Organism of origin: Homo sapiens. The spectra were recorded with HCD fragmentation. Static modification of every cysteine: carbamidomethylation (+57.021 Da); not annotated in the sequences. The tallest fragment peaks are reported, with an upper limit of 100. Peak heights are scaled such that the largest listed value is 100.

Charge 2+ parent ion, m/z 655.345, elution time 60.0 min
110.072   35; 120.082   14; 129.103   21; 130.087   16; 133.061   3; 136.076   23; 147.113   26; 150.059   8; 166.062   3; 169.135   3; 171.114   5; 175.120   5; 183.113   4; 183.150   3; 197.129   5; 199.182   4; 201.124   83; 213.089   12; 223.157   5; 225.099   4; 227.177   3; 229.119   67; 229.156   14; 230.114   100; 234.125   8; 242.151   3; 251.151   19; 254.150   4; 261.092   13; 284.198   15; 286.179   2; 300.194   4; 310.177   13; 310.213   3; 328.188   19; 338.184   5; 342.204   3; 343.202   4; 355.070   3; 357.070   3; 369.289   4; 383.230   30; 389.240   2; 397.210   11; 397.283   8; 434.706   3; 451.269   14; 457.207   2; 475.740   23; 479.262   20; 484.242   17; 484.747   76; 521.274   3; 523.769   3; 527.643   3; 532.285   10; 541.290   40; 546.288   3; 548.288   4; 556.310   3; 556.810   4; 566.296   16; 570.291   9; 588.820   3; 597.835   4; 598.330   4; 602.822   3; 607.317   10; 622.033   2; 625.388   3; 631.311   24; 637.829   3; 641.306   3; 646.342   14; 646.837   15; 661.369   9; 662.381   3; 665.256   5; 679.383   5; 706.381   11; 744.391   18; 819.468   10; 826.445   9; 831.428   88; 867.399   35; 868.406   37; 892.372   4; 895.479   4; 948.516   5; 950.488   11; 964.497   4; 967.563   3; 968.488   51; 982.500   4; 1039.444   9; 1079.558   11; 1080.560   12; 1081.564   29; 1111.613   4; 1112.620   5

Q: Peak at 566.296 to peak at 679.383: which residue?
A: The gap amounts to 113.087; the matching residue is leucine or isoleucine (L/I) at residue mass 113.084.

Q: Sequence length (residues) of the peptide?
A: A total of 11 residues.

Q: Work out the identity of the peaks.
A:
- y7, 831.428
- a2, 201.124
- y8(2+), 484.747
- b2, 229.119
- y8, 968.488
- y9(2+), 541.290
- H immonium, 110.072
- y9, 1081.564
- y1, 147.113
- y5, 631.311
- Y immonium, 136.076
- y8-18(2+), 475.740
- y1-18, 129.103
- b4, 479.262
- int. LH, 251.151
- y6, 744.391
- y4, 484.242
- b5, 566.296
- y1-17, 130.087
- precursor-17(2+), 646.837
- precursor-18(2+), 646.342
- a4, 451.269
- F immonium, 120.082
- y2, 310.177
- y3, 397.210
- y9-18(2+), 532.285
- b6-18, 661.369
- b7, 826.445
- int. LH-28, 223.157
- int. LHS, 338.184
- b6, 679.383
- b5-18, 548.288
- int. HS, 225.099
- y10(2+), 597.835
- b8-18, 895.479
- b9-18, 982.500
- int. IL-28, 199.182
- b3, 342.204
- int. IL, 227.177

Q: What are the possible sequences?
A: DILHSIFSSYK 0.99